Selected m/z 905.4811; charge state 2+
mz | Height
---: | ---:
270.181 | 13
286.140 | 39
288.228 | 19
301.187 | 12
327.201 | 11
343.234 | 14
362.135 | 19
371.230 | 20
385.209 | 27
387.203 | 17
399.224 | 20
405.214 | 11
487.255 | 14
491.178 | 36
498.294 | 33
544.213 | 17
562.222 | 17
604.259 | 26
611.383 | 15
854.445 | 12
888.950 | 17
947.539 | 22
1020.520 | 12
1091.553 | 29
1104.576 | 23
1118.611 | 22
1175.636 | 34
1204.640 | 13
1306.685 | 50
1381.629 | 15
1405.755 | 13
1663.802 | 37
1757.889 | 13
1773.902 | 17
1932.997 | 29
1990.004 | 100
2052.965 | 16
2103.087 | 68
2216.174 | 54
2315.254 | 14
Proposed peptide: VGFTVMDIWLAYAPVK (very likely, 90%)
PTMs: none | Molecular formula: C88H132N18O21S | Precursor mass error: -3.2 ppm | Intensity explained: 16% | Backbone bonds with an ion: 5 of 15 | Residues whose order the peaks leave open: V1-T4, D7-I8, W9-A13, P14-K16
Marked peaks:
1306.685 y11
1175.636 y10
947.539 y8
387.203 b4-18
343.234 y3
1405.755 y12
405.214 b4

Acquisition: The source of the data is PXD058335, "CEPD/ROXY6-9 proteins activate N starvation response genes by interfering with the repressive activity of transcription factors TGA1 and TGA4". The sample derives from Arabidopsis thaliana. Recorded for this sample: strain: Col-0; material: root; treatment: biotin 150 µM, 1 h; extract: streptavidin pull-down of biotinylated proteins. Protein digestion was performed with trypsin. The mass spectrometer used for acquisition was Q Exactive HF. Fragments with a clear isotope pattern were recalculated as singly charged ions.